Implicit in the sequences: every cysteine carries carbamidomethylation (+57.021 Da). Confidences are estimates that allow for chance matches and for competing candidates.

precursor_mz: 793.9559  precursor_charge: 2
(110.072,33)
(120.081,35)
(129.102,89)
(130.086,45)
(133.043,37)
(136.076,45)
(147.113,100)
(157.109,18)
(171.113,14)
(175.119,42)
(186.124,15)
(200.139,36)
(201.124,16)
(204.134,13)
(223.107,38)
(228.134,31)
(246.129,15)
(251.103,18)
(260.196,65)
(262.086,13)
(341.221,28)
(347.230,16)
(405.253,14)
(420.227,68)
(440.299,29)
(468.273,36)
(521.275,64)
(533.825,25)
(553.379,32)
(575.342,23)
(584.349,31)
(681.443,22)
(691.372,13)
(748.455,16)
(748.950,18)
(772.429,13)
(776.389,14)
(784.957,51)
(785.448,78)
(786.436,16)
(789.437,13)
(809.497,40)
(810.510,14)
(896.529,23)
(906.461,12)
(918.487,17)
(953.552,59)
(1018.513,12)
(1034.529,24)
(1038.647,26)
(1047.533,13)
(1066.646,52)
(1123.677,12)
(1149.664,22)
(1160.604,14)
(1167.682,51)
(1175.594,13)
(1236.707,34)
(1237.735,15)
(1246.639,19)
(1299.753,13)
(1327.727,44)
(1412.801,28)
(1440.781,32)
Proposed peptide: RIAVIGAGASGLTCIK (confident, 99%)
Modified residues: only the fixed ones; Calculated mass: 1585.8974 Da; Precursor error: -0.1 ppm; Share of listed intensity explained: 67%; Protein's organism: Mus musculus
Fragment ions:
129.102: y1-H2O
130.086: y1-NH3
133.043: immonium C(cam)
147.113: y1
171.113: internal AV
260.196: y2
262.086: internal TC
341.221: internal AVIG
405.253: b9++
420.227: y3
440.299: b4
468.273: b11-H2O++
521.275: y4
533.825: b12++
553.379: b5
575.342: b13-H2O++
584.349: b13++
681.443: b7
691.372: y6
784.957: prec-H2O++
785.448: prec-NH3++
809.497: b9
896.529: b10
906.461: y9
953.552: b11
1034.529: y11
1038.647: a12
1066.646: b12
1149.664: b13-H2O
1167.682: b13
1327.727: b14
1412.801: y15-H2O
1440.781: b15

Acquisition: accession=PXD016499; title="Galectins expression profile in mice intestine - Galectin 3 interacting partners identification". Sample species: Mus musculus. Experimental condition: strain: C57BL/6; material: jejunum enterocytes. Peptides were produced with trypsin as the protease. The fragmentation method was HCD.